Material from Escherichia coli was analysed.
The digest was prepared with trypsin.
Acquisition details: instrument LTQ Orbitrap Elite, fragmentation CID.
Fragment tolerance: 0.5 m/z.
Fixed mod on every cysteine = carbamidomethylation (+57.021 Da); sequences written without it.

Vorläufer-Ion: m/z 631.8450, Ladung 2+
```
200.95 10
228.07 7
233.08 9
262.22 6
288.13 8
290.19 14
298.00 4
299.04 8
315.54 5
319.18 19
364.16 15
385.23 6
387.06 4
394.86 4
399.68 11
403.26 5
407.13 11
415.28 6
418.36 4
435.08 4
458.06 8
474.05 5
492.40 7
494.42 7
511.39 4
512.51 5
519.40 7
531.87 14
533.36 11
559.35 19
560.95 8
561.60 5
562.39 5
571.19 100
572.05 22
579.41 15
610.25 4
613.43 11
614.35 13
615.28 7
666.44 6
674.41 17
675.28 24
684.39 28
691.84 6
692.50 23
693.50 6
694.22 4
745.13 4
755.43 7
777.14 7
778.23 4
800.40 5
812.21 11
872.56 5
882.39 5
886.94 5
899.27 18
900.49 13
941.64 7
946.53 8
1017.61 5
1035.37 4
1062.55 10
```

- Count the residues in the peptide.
  It has 11 residues.

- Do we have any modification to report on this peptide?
  No reportable modification.

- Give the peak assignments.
  290.19 y2 | 403.26 y3 | 571.19 y5 | 684.39 y6 | 812.21 y7 | 899.27 y8 | 1062.55 y9 | 531.87 y9^2 | 200.95 b2 | 364.16 b3 | 579.41 b5 | 692.50 b6 | 385.23 y3-H2O | 666.44 y6-H2O | 882.39 y8-NH3 | 674.41 b6-H2O | 675.28 b6-NH3 | 572.05 y5 13C | 693.50 b6 13C

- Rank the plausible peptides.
  SLYSQLPAIDR, near certain

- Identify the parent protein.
  L-seryl-tRNA(Sec) selenium transferase (selA, P0A822), residues 7 to 17.

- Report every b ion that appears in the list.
  b2, b3, b5 and b6.